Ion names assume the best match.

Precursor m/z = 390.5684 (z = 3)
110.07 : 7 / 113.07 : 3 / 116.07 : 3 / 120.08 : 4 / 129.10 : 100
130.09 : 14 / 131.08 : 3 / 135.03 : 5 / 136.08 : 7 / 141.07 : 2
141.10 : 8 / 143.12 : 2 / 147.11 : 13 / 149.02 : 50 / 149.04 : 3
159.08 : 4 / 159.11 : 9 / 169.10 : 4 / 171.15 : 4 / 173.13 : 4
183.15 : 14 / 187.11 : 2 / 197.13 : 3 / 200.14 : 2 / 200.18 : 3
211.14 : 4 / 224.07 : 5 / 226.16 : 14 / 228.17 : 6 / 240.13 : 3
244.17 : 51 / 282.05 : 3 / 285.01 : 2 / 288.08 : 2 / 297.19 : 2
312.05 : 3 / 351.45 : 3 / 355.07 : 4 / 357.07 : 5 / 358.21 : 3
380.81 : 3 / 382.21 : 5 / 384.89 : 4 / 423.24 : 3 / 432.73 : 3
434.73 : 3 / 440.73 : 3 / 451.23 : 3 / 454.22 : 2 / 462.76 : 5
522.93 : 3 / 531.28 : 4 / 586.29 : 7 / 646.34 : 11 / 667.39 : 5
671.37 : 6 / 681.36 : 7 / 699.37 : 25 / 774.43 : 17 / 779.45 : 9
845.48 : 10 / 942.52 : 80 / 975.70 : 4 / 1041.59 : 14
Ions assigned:
y1 +K: 147.11
y2 +P: 244.17
y6: 646.34
y7 +K: 774.43
y8 +A: 845.48
y8^2: 423.24
y9 +P: 942.52
y10 +V: 1041.59
b2 +KV: 228.17
y1-H2O: 129.10
y1-NH3: 130.09
y2-H2O: 226.16
y9-H2O^2: 462.76
b2-NH3: 211.14
a2: 200.18
prec-NH3^3: 384.89
int. PAK: 297.19
int. PAKDSS: 586.29
Matches: {"KVPAKDSSIPK": "very high, 99%"}
Mods: none
Formula: C52H92N14O16
Theoretical neutral mass: 1168.6816 Da
Mass error: +1.5 ppm
Intensity explained: 58%
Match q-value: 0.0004
Protein match: General transcription factor II-I repeat domain-containing protein 1 (GTF2IRD1, Q9UHL9)
Protein positions: 889-899
Protein's organism: Homo sapiens
Precursor neutral mass: 1168.683 Da
Residues the ladder does not order: D6-I9

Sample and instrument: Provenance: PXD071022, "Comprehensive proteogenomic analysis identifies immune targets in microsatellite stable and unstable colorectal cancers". This one is from Homo sapiens. The peptides were measured without protease digestion. These spectra were measured on Orbitrap Ascend.